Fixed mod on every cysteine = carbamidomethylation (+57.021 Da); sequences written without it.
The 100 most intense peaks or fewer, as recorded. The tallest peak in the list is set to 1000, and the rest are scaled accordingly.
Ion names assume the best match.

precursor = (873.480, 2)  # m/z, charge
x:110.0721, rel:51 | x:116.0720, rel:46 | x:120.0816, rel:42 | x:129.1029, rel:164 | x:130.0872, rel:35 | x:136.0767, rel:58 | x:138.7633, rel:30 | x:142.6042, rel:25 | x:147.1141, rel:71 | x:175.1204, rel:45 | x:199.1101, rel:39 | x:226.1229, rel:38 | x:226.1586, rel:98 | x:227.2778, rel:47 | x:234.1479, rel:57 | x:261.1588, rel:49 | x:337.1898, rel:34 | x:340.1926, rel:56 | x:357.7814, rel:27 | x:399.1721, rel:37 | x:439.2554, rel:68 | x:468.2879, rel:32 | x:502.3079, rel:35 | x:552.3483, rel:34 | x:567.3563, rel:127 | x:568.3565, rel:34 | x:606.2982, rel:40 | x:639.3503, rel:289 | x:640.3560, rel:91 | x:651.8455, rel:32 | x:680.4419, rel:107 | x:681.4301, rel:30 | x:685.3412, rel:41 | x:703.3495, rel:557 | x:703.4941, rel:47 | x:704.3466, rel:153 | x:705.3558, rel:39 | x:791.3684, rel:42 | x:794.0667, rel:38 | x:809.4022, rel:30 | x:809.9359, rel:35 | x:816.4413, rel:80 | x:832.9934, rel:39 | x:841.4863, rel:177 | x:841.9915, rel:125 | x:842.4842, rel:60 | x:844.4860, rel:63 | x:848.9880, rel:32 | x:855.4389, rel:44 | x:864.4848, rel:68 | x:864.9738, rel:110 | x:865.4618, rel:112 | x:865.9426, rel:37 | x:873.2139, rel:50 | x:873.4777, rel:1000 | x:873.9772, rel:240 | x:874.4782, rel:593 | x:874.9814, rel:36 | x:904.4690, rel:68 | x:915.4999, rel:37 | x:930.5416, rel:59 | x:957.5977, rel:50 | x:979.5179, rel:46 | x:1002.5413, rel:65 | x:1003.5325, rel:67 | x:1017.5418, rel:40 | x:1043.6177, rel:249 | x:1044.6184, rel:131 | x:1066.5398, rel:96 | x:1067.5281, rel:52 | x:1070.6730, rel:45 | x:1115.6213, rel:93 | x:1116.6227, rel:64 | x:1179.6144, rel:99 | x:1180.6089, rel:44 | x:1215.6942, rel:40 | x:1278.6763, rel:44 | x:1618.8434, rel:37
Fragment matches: 703.3495: y7+, 639.3503: y7-CH4SO+, 1043.6177: b9+, 841.4863: precursor-CH4SO++, 129.1029: y1-H2O+, 704.3466: y7+ isotope, 1044.6184: b9+ isotope, 567.3563: b5+, 841.9915: precursor-CH4SO++ isotope, 864.9738: precursor-NH3++, 680.4419: b6+, 1179.6144: y11+, 226.1586: b2+, 1066.5398: y10+, 1115.6213: y11-CH4SO+, 640.3560: y7-CH4SO+ isotope, 816.4413: y8+, 147.1141: y1+, 864.4848: precursor-H2O++, 1002.5413: y10-CH4SO+, 1116.6227: y11-CH4SO+ isotope, 930.5416: b8+, 136.0767: immonium Y, 234.1479: y2+, 340.1926: PEL internal, 979.5179: y9+, 1278.6763: y12+, 1180.6089: y11+ isotope, 685.3412: y7-H2O+, 606.2982: y6+, 705.3558: y7+ 2nd isotope, 915.4999: y9-CH4SO+, 399.1721: PPGM[Oxidation] internal, 130.0872: y1-NH3+, 568.3565: b5+ isotope, 337.1898: b3-H2O+, 552.3483: PELVI internal, 468.2879: b4+
What it could be:
* KPELVISYLPPGM[Oxidation]ASK (confidence 98%)
Elemental formula: C80H132N18O23S; Calculated monoisotopic mass: 1744.9433 Da; Protein match: General transcription factor II-I (GTF2I, P78347); Position in protein: 645-660; Protein's organism: Homo sapiens; Neutral mass: 1744.945 Da

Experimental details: The sample material stems from Homo sapiens. Conditions of this sample: material: RNA pull-down eluate; treatment: bait: biotinylated sense HILPS RNA. The digestion used trypsin. The spectra come from Q Exactive, and fragmentation was by HCD.